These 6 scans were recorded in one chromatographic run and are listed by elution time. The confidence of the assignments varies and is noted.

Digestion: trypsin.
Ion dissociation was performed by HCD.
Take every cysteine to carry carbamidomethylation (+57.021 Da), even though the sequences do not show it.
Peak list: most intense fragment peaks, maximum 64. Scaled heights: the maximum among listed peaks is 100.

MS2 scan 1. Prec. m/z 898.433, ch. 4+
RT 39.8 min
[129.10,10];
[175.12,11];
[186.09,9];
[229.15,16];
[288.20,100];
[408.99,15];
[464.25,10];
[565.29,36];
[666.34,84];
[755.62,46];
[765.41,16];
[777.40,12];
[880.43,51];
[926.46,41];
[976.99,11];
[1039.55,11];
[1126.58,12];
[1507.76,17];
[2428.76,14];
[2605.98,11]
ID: TERPVNSAALSPNYDHVVLGGGQEAM[Oxidation]DVTTTSTR at M+1
Estimated confidence: fairly confident
Theoretical neutral mass: 3588.7115 Da
Residues whose order the peaks leave open: T1-A9, P12-M26, T31-T33
Annotation:
mz,ion
175.12,y1
186.09,internal GQ
464.25,y4
565.29,y5
666.34,y6
765.41,y7
880.43,y8
926.46,b9
1039.55,b10
1126.58,b11

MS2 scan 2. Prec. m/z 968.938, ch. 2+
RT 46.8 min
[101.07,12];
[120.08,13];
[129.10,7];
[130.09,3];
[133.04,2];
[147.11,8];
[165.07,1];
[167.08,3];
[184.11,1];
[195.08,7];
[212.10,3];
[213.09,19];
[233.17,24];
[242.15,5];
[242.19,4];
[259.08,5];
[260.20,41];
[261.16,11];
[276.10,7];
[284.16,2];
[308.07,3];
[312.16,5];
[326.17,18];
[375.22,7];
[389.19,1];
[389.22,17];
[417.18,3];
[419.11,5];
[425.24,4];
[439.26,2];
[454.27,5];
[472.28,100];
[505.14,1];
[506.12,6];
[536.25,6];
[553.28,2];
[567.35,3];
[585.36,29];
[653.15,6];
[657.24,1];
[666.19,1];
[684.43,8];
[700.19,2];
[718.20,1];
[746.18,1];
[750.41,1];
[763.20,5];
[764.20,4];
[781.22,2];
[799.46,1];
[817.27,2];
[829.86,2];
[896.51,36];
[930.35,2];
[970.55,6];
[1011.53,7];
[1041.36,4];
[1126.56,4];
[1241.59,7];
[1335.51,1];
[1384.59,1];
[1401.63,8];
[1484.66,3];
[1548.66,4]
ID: FLQM[Oxidation]CN[Deamidated]DDPDVLPDLK
Estimated confidence: confident
Theoretical neutral mass: 1935.8594 Da
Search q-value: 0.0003
Residues whose order the peaks leave open: F1-L2
Annotation:
mz,ion
101.07,imm Q
120.08,imm F
129.10,y1-H2O
130.09,y1-NH3
133.04,imm C(cam)
147.11,y1
213.09,internal DP
233.17,a2
242.15,internal LQ
242.19,y2-H2O
260.20,y2
261.16,b2
276.10,internal QM[Oxidation]
308.07,internal M[Oxidation]C
312.16,internal PDV
326.17,internal LPD
375.22,y3
389.19,internal LQM[Oxidation]
389.22,b3
425.24,internal PDVL
439.26,internal LPDL
454.27,y4-H2O
472.28,y4
506.12,internal CN[Deamidated]DD
536.25,b4
567.35,y5-H2O
585.36,y5
684.43,y6
799.46,y7
829.86,y14-H2O++
896.51,y8
1011.53,y9
1041.36,b8
1126.56,y10
1241.59,y11
1384.59,y12-NH3
1401.63,y12
1484.66,y13-CH4SO
1548.66,y13

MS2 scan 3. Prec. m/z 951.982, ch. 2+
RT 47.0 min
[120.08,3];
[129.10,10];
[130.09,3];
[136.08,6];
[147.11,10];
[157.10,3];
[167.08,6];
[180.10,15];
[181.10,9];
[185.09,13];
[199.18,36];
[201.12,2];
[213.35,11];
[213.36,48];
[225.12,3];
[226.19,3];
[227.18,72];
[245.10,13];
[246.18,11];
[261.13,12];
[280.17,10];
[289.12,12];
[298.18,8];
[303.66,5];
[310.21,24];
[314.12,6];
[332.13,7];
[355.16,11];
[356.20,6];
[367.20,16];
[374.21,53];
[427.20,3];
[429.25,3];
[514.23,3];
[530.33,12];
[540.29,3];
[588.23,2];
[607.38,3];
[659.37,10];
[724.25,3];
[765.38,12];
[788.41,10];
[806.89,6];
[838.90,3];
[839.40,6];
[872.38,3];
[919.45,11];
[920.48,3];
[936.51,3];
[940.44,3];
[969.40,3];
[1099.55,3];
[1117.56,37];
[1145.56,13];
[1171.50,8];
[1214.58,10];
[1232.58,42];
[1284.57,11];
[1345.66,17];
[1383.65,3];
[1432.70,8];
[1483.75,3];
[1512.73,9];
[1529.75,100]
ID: ILM[Oxidation]PSLS[Formyl]PTMEEGNIVK
Estimated confidence: fairly confident
Theoretical neutral mass: 1901.9478 Da
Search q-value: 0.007
Residues whose order the peaks leave open: P8-T9, G13-I15
Annotation:
mz,ion
129.10,y1-H2O
130.09,y1-NH3
147.11,y1
157.10,internal PS-CO
167.08,internal PS-H2O
185.09,internal PS
199.18,a2
201.12,internal SL
227.18,b2
245.10,internal M[Oxidation]P
246.18,y2
261.13,internal LM[Oxidation]
280.17,internal PSL-H2O
298.18,internal PSL
310.21,b3-CH4SO
314.12,internal M[Oxidation]PS-H2O
332.13,internal M[Oxidation]PS
356.20,b3-H2O
374.21,b3
530.33,y5
540.29,b5-H2O
607.38,b6-CH4SO
659.37,y6
765.38,y14++
788.41,y7
806.89,y15-CH4SO++
838.90,y15++
919.45,y8
1099.55,y10-H2O
1117.56,y10
1214.58,y11-H2O
1232.58,y11
1345.66,y12
1432.70,y13
1512.73,y14-NH3
1529.75,y14

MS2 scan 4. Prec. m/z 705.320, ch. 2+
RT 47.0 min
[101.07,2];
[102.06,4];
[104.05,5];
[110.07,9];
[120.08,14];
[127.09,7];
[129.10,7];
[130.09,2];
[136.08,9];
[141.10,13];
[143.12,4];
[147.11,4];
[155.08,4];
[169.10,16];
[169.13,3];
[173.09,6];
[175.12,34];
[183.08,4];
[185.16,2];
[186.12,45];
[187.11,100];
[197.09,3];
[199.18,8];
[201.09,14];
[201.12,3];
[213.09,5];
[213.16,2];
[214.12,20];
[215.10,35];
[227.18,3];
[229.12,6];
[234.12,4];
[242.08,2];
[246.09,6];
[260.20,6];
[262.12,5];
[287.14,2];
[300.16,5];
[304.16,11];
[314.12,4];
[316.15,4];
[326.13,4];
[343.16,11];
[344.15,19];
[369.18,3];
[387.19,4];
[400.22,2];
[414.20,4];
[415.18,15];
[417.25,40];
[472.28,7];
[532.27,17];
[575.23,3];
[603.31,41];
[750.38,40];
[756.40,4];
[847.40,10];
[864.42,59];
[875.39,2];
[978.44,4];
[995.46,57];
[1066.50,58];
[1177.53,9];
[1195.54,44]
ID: N[Deamidated]VEAMNFADIER
Estimated confidence: confident
Theoretical neutral mass: 1408.6293 Da
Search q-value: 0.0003
Residues whose order the peaks leave open: N1-V2
Annotation:
mz,ion
102.06,imm E
104.05,imm M
120.08,imm F
173.09,internal EA-CO
175.12,y1
183.08,internal EA-H2O
187.11,a2
197.09,b2-H2O
201.09,internal EA
201.12,internal VE-CO
215.10,b2
229.12,internal VE
234.12,internal NF-CO
246.09,internal MN
262.12,internal NF
287.14,y2-NH3
300.16,internal VEA
304.16,y2
316.15,a3
326.13,b3-H2O
344.15,b3
387.19,a4
400.22,y3-NH3
415.18,b4
417.25,y3
532.27,y4
603.31,y5
750.38,y6
847.40,y7-NH3
864.42,y7
978.44,y8-NH3
995.46,y8
1066.50,y9
1177.53,y10-H2O
1195.54,y10

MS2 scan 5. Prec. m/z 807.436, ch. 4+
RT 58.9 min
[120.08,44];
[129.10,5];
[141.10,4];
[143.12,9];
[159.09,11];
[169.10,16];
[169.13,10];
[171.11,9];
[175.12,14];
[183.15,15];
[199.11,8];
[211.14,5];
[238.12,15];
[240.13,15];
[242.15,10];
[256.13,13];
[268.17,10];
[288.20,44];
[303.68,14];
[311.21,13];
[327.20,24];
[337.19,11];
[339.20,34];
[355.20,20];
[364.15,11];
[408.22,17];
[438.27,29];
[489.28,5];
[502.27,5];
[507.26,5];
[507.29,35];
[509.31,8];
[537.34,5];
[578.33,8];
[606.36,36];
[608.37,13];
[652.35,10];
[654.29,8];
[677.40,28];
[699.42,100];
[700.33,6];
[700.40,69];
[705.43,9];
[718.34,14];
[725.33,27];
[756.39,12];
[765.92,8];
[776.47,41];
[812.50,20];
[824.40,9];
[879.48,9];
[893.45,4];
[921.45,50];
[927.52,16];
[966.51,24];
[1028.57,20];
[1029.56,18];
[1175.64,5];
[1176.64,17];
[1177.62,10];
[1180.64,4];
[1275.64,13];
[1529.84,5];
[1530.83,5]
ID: none found

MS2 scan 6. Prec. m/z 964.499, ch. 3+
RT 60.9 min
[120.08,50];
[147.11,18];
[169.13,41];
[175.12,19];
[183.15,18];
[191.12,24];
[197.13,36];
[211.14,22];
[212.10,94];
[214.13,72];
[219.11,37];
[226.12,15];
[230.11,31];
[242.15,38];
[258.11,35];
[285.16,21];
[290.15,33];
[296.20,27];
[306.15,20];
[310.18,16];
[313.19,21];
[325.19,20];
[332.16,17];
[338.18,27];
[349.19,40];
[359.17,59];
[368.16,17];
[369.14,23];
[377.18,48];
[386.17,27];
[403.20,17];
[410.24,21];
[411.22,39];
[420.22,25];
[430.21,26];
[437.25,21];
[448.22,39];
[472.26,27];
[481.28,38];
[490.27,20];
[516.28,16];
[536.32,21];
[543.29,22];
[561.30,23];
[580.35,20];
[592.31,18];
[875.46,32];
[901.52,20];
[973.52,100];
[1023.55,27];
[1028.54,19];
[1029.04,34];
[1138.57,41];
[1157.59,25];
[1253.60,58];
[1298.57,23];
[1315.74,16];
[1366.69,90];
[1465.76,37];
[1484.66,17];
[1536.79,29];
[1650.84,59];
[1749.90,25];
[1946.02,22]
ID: ASAFALQEQPVVNAVIDDTT[Formyl]KEVVYR
Estimated confidence: tentative
Not ruled out: ASAFALQEQPVVNAVIDDT[Formyl]TKEVVYR, tentative
Annotation for the first candidate:
mz,ion
120.08,imm F
169.13,internal PV-CO
175.12,y1
191.12,internal AF-CO
197.13,internal PV
212.10,b3-H2O
219.11,internal AF
226.12,internal QP
230.11,b3
242.15,internal LQ
258.11,internal QE
285.16,internal VNA
290.15,internal AFA
296.20,internal PVV
306.15,internal SAF
313.19,internal ALQ
325.19,internal QPV
338.18,y2
349.19,a4
359.17,b4-H2O
368.16,internal QEQ-H2O
377.18,b4
386.17,internal QEQ
410.24,internal PVVN
420.22,y3-NH3
430.21,b5-H2O
437.25,y3
448.22,b5
481.28,internal PVVNA
536.32,y4
543.29,b6-H2O
561.30,b6
580.35,internal PVVNAV
875.46,y15++
973.52,y17++
1023.55,y8
1028.54,y18-H2O++
1029.04,y18-NH3++
1138.57,y9
1157.59,y20-NH3++
1253.60,y10
1366.69,y11
1465.76,y12
1536.79,y13
1650.84,y14
1749.90,y15
1946.02,y17